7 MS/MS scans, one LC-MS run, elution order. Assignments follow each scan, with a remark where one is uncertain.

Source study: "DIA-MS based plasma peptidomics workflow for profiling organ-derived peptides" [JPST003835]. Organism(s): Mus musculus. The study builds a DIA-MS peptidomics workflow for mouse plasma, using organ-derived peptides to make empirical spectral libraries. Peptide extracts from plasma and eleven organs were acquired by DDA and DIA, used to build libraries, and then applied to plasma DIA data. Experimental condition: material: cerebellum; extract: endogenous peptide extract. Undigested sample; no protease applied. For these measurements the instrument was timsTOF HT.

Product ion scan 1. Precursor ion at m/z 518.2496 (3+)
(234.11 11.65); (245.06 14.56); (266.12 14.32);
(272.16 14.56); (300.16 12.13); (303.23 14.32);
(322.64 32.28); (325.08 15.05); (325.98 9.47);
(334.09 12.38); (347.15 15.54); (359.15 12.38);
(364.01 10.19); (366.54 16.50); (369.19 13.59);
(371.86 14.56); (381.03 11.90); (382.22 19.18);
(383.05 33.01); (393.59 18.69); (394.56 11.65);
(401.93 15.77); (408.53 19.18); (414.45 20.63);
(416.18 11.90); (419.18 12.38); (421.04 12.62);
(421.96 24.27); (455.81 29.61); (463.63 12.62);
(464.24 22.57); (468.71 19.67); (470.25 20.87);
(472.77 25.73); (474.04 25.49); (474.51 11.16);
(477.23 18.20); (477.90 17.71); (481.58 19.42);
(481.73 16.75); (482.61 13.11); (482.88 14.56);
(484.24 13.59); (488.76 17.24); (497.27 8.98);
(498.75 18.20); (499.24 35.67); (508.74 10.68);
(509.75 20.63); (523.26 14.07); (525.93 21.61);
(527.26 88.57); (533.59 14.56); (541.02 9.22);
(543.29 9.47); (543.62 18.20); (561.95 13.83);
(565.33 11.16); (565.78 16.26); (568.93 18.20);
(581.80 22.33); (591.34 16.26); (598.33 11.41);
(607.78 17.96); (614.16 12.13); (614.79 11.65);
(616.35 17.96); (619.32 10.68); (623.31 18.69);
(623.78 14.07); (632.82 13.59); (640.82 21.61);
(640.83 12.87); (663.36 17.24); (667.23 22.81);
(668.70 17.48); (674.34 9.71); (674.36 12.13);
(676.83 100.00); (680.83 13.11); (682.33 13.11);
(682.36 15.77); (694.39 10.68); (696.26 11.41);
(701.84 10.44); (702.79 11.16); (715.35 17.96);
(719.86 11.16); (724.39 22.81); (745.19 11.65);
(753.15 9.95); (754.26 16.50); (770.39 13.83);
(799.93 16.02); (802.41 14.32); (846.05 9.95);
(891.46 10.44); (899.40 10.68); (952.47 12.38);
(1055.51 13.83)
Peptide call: AEDALGGHQGALERE, probability 95%
Mass error: -0.5 ppm
Bonds covered: 7 of 14
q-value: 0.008
Annotation:
416.18 y3-NH3
468.71 b10(2+)
498.75 y9(2+)
527.26 y10(2+)
619.32 y12(2+)
674.34 y6
676.83 y13(2+)
802.41 y7

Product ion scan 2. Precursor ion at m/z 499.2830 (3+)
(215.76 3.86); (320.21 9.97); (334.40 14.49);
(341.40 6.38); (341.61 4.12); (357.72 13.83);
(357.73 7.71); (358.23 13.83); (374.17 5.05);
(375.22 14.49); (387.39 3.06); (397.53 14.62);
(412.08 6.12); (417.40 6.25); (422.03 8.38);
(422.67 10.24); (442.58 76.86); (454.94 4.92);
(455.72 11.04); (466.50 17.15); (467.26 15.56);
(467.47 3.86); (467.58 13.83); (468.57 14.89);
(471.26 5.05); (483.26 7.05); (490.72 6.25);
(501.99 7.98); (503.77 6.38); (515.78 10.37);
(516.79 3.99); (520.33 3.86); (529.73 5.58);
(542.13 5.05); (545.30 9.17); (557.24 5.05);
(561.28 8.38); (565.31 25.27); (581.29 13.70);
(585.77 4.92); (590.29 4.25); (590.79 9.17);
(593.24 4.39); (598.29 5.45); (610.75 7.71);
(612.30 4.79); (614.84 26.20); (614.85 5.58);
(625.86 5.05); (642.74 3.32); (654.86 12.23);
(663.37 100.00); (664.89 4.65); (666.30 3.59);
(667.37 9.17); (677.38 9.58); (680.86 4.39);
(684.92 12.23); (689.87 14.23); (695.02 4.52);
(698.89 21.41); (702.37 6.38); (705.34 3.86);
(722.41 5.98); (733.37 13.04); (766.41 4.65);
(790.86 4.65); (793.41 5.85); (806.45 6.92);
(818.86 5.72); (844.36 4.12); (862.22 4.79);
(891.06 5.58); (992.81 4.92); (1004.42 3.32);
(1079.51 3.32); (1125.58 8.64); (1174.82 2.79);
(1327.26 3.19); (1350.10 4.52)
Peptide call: VAPVVNSDNRRLVG, probability 99%
Mass error: +0.3 ppm
Bonds covered: 6 of 13
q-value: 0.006
Annotation:
357.72 y6(2+)
442.58 y12(3+)
515.78 y9(2+)
565.31 y10(2+)
612.30 internal PVVNSD
614.84 y11(2+)
654.86 y12-NH3(2+)
663.37 y12(2+)
689.87 y13-H2O(2+)
698.89 y13(2+)

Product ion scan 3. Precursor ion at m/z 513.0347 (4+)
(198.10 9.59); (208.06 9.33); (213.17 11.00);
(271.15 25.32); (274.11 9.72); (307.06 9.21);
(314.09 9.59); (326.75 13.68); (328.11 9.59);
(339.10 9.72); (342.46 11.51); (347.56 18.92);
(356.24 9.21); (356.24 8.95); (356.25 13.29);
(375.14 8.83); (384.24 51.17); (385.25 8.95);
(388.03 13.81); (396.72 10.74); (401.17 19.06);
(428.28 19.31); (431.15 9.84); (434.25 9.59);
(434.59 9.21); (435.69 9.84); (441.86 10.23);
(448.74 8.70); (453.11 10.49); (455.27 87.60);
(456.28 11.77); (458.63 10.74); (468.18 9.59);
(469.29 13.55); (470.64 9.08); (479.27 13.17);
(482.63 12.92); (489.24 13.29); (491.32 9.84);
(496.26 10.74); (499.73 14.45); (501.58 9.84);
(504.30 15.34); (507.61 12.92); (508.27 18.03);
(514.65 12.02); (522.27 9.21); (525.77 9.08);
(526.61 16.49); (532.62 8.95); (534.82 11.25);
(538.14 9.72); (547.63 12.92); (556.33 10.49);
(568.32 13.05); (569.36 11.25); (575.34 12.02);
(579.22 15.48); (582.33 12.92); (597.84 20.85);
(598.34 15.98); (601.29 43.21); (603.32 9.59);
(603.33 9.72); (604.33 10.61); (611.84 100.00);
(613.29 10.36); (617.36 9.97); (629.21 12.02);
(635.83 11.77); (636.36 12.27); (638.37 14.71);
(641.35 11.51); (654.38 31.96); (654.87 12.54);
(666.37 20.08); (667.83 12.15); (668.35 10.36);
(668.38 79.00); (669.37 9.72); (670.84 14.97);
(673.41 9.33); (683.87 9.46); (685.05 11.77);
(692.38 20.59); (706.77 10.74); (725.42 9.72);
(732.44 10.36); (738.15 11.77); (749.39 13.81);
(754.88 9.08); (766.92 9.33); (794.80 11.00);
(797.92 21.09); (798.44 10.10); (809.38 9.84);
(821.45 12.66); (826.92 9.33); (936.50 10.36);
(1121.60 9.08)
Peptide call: RNLAADLLLMTPGSEVHLV, probability 35%
Annotation:
271.15 b2
356.24 a3
384.24 b3
434.25 b8(2+)
455.27 b4
556.33 b10(2+)
597.84 b11-H2O(2+)
598.34 b11-NH3(2+)
641.35 b6
683.87 b13(2+)
797.92 y15(2+)

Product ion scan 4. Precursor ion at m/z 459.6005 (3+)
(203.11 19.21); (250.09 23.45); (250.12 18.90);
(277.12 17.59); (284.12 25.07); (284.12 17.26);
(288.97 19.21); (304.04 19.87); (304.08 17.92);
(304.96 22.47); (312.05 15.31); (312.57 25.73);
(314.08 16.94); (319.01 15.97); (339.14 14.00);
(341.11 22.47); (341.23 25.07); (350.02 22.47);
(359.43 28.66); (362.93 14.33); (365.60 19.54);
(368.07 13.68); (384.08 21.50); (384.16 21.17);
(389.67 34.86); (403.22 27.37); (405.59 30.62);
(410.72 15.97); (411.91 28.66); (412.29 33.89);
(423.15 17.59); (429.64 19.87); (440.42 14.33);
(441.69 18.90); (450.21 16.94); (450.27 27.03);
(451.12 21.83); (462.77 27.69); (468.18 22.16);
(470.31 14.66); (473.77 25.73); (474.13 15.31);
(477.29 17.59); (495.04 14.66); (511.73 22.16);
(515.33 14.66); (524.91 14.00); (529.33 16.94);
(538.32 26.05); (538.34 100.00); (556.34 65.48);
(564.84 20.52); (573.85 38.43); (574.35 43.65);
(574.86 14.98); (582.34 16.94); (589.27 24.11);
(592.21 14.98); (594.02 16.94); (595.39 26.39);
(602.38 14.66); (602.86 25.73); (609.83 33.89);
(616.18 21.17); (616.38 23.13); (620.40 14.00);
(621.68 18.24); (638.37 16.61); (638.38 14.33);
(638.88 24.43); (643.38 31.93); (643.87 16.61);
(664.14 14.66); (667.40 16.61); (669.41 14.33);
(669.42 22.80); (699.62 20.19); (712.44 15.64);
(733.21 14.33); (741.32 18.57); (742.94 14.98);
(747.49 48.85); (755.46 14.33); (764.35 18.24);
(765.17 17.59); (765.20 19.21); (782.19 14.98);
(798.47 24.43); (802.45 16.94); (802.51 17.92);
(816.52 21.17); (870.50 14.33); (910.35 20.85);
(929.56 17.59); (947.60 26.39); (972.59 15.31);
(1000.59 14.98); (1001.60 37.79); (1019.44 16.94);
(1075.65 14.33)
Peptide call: TEAQSLLRALFK, probability 80%
Annotation:
203.11 a2
284.12 b3-H2O
529.33 y9-H2O(2+)
538.34 y9(2+)
564.84 y10-H2O(2+)
573.85 y10(2+)
574.35 y10(2+) 13C
638.37 y11(2+)
747.49 y6
947.60 y8
1075.65 y9

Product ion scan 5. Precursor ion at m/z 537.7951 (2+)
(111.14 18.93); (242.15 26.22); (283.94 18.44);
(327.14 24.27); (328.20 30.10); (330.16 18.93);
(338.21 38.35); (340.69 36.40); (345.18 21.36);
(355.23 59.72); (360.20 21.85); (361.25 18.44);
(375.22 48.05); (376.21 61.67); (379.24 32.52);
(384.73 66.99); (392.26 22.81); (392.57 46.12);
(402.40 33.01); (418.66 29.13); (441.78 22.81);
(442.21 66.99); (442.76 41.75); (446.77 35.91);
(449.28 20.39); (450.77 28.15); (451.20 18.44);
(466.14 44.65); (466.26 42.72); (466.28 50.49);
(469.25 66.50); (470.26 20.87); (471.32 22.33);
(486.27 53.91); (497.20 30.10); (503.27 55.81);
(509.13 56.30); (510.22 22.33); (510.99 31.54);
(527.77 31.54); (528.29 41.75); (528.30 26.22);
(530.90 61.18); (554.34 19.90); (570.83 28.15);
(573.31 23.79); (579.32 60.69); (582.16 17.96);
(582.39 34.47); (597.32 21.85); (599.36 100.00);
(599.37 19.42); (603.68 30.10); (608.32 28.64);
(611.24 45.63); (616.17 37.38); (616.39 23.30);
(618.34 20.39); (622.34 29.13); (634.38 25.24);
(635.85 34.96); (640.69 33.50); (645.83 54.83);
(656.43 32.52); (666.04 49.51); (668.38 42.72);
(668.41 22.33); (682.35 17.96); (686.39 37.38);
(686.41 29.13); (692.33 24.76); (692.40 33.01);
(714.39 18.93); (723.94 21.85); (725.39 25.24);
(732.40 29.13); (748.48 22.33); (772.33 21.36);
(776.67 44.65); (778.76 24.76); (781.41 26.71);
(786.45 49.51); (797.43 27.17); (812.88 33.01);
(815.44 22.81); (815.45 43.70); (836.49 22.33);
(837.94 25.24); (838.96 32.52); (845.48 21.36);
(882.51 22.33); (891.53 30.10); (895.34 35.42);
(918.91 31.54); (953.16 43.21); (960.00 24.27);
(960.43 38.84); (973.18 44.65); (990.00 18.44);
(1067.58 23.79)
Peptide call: no peptide assigned

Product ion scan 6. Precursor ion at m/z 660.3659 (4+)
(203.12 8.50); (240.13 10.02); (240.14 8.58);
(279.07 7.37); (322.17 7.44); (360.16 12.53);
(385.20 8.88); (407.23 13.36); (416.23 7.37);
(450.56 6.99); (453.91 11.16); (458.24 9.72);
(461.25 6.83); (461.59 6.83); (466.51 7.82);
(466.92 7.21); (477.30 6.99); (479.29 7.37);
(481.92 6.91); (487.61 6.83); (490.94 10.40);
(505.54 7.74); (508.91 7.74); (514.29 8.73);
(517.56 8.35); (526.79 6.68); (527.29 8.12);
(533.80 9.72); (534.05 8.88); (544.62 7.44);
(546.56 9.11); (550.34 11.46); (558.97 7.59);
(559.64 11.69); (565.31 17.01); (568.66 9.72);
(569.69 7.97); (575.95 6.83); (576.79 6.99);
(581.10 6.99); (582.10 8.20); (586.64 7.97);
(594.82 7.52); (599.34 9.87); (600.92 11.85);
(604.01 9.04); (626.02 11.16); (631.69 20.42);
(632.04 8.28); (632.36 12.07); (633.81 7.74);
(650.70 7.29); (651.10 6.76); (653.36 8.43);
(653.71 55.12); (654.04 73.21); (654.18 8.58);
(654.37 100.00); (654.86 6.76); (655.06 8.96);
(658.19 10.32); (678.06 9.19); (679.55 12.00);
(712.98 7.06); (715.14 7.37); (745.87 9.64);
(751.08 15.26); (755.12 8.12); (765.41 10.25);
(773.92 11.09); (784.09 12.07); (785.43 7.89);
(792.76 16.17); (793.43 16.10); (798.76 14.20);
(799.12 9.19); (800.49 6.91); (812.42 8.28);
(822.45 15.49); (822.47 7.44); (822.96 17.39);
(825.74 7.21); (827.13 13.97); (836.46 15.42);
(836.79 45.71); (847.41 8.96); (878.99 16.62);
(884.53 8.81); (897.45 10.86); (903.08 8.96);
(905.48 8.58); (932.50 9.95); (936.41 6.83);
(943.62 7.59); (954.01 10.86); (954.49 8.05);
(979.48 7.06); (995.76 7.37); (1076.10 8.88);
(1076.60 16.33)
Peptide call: unassigned

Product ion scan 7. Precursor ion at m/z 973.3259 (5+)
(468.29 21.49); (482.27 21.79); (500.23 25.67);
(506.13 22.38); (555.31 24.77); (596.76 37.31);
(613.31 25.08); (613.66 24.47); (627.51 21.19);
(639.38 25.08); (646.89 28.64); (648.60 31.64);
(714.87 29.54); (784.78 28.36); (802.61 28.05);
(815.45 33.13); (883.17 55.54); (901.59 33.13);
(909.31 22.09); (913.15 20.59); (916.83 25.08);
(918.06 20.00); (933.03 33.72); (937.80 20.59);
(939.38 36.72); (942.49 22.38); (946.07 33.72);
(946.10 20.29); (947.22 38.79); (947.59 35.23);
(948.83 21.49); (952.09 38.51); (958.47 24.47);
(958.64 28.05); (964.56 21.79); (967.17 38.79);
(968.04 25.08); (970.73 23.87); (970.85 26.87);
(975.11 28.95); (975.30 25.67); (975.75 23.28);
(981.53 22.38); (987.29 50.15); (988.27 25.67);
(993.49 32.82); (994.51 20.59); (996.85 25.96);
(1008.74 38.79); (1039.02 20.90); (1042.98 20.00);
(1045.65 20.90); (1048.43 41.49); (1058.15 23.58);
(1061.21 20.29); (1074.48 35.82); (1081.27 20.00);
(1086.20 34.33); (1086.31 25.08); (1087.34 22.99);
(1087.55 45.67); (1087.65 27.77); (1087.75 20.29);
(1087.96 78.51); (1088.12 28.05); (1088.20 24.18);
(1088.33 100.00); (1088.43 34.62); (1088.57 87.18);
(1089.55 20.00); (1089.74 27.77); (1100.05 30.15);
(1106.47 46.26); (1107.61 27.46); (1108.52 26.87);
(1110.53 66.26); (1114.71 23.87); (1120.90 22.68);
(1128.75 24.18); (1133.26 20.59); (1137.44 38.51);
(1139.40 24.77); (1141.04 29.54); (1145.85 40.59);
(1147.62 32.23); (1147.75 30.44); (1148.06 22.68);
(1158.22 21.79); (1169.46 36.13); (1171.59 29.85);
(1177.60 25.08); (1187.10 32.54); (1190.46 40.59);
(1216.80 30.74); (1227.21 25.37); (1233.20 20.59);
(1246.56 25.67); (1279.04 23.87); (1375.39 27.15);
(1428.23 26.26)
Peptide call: no peptide assigned